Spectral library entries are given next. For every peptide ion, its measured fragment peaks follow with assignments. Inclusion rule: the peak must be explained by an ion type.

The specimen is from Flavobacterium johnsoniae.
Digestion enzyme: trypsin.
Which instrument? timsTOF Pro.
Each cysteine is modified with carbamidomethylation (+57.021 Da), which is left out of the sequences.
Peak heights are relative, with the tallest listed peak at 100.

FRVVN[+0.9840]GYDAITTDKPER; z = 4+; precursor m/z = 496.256
350.131  60 (internal YDA);
373.194  56 (y6²⁺);
401.218  17 (y3);
423.720  64 (y7²⁺);
502.319  17 (b4);
529.305  100 (y4);
617.337  21 (b5);
644.335  78 (y5);
646.368  63 (a6);
654.829  28 (y11²⁺);
674.360  52 (b6);
745.388  99 (y6);
846.430  68 (y7)
Probability: 98%

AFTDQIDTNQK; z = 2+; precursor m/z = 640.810
275.171  7 (y2);
423.725  8 (y7²⁺);
458.224  8 (internal TDQI);
481.234  15 (y8²⁺);
490.261  24 (y4);
563.248  41 (b5);
588.269  9 (y5-NH3);
596.285  13 (y10-H2O²⁺);
605.287  52 (y5);
631.809  15 (precursor-H2O²⁺);
658.314  12 (b6-H2O);
718.372  81 (y6);
846.427  16 (y7);
961.458  37 (y8);
1044.497  8 (y9-H2O);
1045.479  24 (y9-NH3);
1062.505  100 (y9)
Probability: 99%

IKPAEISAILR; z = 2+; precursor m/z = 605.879
549.335  2 (y10²⁺);
559.353  4 (y5);
672.441  3 (y6);
801.485  8 (y7);
872.518  8 (y8);
969.573  100 (y9)
Probability: 99%

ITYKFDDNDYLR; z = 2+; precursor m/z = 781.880
360.192  2 (b3-H2O);
451.267  4 (y3);
506.299  1 (b4);
554.260  1 (internal YKFD);
584.282  1 (y9-H2O²⁺);
593.279  8 (y9²⁺);
638.279  2 (b10²⁺);
653.363  3 (b5);
665.808  2 (y10-H2O²⁺);
674.819  6 (y10²⁺);
680.336  2 (y5);
773.373  4 (precursor-NH3²⁺);
883.420  2 (b7);
910.390  9 (y7);
1057.456  20 (y8);
1348.610  2 (y10);
1432.639  3 (y11-NH3);
1449.673  11 (y11);
1562.749  100 (precursor)
Probability: 99%